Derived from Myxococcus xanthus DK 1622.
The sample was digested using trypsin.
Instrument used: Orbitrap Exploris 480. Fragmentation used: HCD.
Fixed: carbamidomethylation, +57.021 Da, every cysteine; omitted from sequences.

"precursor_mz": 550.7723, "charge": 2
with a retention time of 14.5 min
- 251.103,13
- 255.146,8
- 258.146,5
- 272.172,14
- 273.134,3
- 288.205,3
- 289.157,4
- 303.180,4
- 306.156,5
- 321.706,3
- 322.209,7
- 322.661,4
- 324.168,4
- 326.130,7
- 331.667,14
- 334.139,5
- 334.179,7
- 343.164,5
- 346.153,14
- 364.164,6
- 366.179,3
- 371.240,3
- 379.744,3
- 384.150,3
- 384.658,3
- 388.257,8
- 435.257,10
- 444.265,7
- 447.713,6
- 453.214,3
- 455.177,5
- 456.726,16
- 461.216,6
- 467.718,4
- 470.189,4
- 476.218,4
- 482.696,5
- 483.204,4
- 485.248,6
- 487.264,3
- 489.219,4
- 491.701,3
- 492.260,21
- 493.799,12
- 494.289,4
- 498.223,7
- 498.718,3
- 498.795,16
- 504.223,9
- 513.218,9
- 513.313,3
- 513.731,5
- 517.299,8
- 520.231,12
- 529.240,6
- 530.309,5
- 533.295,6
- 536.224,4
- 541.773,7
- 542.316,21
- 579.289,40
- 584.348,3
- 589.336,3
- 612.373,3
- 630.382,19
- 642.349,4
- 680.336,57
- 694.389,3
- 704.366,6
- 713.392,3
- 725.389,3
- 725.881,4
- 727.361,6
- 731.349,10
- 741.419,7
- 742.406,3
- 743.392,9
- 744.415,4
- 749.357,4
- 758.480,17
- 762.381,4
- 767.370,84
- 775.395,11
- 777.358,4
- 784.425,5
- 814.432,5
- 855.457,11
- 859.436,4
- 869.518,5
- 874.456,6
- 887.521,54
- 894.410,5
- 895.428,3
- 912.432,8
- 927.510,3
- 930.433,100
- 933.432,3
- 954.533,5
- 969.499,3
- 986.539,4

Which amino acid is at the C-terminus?
Arginine (R).

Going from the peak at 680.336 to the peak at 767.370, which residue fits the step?
Between the peaks lies a gap of 87.034, matching serine (S), for which the residue mass is 87.032.

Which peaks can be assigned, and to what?
m/z 272.17: y_2 +PR
m/z 492.26: y_4 +GY
m/z 579.29: y_5 +S
m/z 680.34: y_6 +T
m/z 767.37: y_7 +S
m/z 930.43: y_8 +Y
m/z 334.18: b_3 +AVY
m/z 255.15: y_2-NH3
m/z 331.67: y_6-H2O^2+
m/z 749.36: y_7-H2O
m/z 541.77: p-H2O^2+

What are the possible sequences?
AVYSTSGYPR (firm)

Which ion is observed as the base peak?
Identity of m/z 930.433: y_8 - the last 8 residues (YSTSGYPR), charge 1+.

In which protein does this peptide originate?
Uncharacterized protein (MXAN_2674, Q1D8Y2), residues 67 to 76.